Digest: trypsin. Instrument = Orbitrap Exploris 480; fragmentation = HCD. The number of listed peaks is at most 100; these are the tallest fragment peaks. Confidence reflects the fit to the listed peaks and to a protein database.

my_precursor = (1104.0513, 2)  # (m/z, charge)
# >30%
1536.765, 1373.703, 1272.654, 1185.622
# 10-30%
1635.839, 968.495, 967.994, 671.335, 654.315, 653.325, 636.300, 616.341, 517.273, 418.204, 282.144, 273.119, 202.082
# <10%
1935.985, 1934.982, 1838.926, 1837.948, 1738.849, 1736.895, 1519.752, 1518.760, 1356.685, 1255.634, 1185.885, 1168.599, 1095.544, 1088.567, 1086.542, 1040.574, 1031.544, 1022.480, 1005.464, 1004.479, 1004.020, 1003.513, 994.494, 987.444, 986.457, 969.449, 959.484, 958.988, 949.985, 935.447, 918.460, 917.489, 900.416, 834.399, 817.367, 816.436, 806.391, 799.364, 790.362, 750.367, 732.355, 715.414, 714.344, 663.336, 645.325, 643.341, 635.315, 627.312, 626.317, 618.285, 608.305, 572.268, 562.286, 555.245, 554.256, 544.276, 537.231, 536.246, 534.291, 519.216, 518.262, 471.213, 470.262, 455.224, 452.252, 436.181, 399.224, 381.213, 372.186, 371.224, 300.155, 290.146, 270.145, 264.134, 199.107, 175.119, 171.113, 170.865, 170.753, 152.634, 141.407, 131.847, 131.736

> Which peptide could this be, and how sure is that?
SNAPTTVYTSPGNTTVVVQDR
Certainty: secure

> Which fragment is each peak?
171.113,PT-CO internal
175.119,y1
199.107,PT internal
202.082,b2
270.145,APT internal
273.119,b3
282.144,PTT-H2O internal
290.146,y2
300.155,PTT internal
399.224,PTTV internal
418.204,y3
517.273,y4
544.276,a6
554.256,b6-H2O
555.245,b6-NH3
562.286,PTTVY internal
572.268,b6
616.341,y5
643.341,a7
653.325,b7-H2O
654.315,b7-NH3
663.336,PTTVYT internal
671.335,b7
715.414,y6
817.367,b8-NH3
834.399,b8
935.447,b9
958.988,y18-H2O 2+
959.484,y18-NH3 2+
967.994,y18 2+
968.495,y18 2+ isotope
1003.513,y19 2+
1004.020,y19 2+ isotope
1022.480,b10
1031.544,y9
1088.567,y10
1095.544,precursor-NH3 2+
1168.599,y11-NH3
1185.622,y11
1255.634,y12-NH3
1272.654,y12
1356.685,y13-NH3
1373.703,y13
1518.760,y14-H2O
1519.752,y14-NH3
1536.765,y14
1635.839,y15
1736.895,y16
1934.982,y18
1935.985,y18 isotope